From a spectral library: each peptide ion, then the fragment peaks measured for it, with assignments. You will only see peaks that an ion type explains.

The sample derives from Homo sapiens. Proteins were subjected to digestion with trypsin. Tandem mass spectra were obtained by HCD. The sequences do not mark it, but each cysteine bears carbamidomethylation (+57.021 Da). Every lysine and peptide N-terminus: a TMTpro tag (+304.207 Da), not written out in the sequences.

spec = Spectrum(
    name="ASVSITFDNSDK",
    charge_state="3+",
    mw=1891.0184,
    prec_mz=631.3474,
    peak_mz=np.array([120.081,173.128,197.128,201.123,202.082,215.139,221.128,230.076,235.108,249.123,263.102,305.215,348.257,364.149,376.251,445.274,451.320,463.284,534.357,544.341,562.351,566.345,621.387,649.383,653.377,734.476,744.456,750.394,762.467,767.422,845.505,863.514,865.426,882.445,1012.496,1029.517,1030.518]),
    I=np.array([100,11,7,4,4,5,28,5,4,9,9,25,4,8,20,4,66,32,10,8,50,31,5,97,27,8,18,11,21,16,20,12,13,11,6,4,5]),
    ann=["imm. F","internal SI-CO","internal IT-H2O","internal SI","internal NS","internal IT","internal TF-CO","internal DN","internal FD-CO","internal TF","internal FD","tag ion","a1","internal TFD","b1","b2-H2O","y1","b2","a3","b3-H2O","b3","y2","a4","b4","y3","a5","b5-H2O","y4-NH3","b5","y4","b6-H2O","b6","y5-NH3","y5","y6-NH3","y6","y6 iso1"]
)
Confidence in the match: very strong, 99%

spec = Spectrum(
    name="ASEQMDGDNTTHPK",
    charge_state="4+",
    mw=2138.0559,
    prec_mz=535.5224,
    peak_mz=np.array([110.071,199.071,217.082,239.113,274.690,305.216,343.220,348.257,376.252,444.270,445.273,451.321,463.282,501.287,548.373,564.331,574.315,587.313,587.812,592.326,644.821,667.419,685.433,692.390,703.362,710.348,720.384,786.480]),
    I=np.array([47,9,6,4,5,15,11,9,42,4,23,20,38,5,100,10,9,8,10,43,14,10,7,5,4,4,29,5]),
    ann=["imm. H","internal SE-H2O","internal SE","internal TH","y2++","tag ion","y3++","a1","b1","y5++","b2-H2O","y1","b2","y6++","y2","a3","b3-H2O","y8++","y8++ iso1","b3","y9++","y3-H2O","y3","a4","b4-NH3","y10++","b4","y4"]
)
Confidence in the match: very strong, 99%

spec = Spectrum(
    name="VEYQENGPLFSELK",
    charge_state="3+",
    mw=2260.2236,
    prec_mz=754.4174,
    peak_mz=np.array([120.081,136.076,155.081,172.072,183.149,211.144,217.082,217.097,235.107,268.165,269.125,292.129,305.216,358.213,376.290,404.285,451.322,533.327,564.405,668.395,675.440,678.379,693.448,696.390,762.469,780.480,796.452,806.438,824.447,925.494,927.548,953.491,1067.534,1106.543,1107.537,1124.556]),
    I=np.array([52,36,19,5,46,20,6,5,5,7,6,5,16,5,8,38,100,73,60,11,5,7,27,58,7,71,9,5,55,5,29,34,22,10,15,44]),
    ann=["imm. F","imm. Y","internal GP","internal NG","internal PL-CO","internal PL","internal SE","internal FS-H2O","internal FS","internal GPL","internal NGP","internal YQ","tag ion","internal PLF","a1","b1","y1","b2","y2","a3","y3-H2O","b3-H2O","y3","b3","y4-H2O","y4","a4","b4-H2O","b4","a5","y5","b5","b6","b7-H2O","b7-NH3","b7"]
)
Confidence in the match: very strong, 99%

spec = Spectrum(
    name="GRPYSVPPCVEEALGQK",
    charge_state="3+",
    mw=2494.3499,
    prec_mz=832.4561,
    peak_mz=np.array([305.215,355.143,433.247,451.321,454.212,482.782,501.310,518.342,531.306,579.380,583.253,619.376,636.400,659.848,660.348,709.381,709.882,712.295,749.483,766.403,773.903,820.521,838.423,848.460,865.489,873.944,936.557,947.528,949.563,964.552,1078.607]),
    I=np.array([14,9,9,62,7,13,6,8,26,19,11,6,100,32,36,14,20,14,40,9,28,21,39,8,14,17,63,15,14,46,10]),
    ann=["tag ion","internal PPC","b5++","y1","internal VPPC","b6++","b2-NH3","b2","b7++","y2","internal PPCVE","y3-NH3","y3","b9++","y9-H2O++","b10++","b10++ iso1","internal PPCVEE","y4","y11++","b11++","y5","b12++","b5-NH3","b5","b13++","a6","b6-NH3","y6","b6","y7"]
)
Confidence in the match: very strong, 99%

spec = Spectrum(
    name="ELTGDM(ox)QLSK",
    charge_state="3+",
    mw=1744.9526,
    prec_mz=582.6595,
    peak_mz=np.array([256.093,263.070,274.103,276.101,305.215,320.091,406.264,421.138,434.258,451.321,519.348,538.353,547.342,620.397,630.379,648.390,651.437,687.402,705.411,762.469,779.496,802.427,820.438,903.474,967.475,1031.536,1095.530]),
    I=np.array([4,6,8,7,9,8,3,2,29,41,4,100,32,3,4,24,28,2,15,7,3,5,68,5,9,3,4]),
    ann=["internal TGD-H2O","internal DM(ox)","internal TGD","internal M(ox)Q","tag ion","internal GDM(ox)","a1","internal TGDM(ox)","b1","y1","a2","y2","b2","a3","b3-H2O","b3","y3","b4-H2O","b4","y4-NH3","y4","b5-H2O","b5","b6-CH4SO","b6","b7-CH4SO","b7"]
)
Confidence in the match: very strong, 99%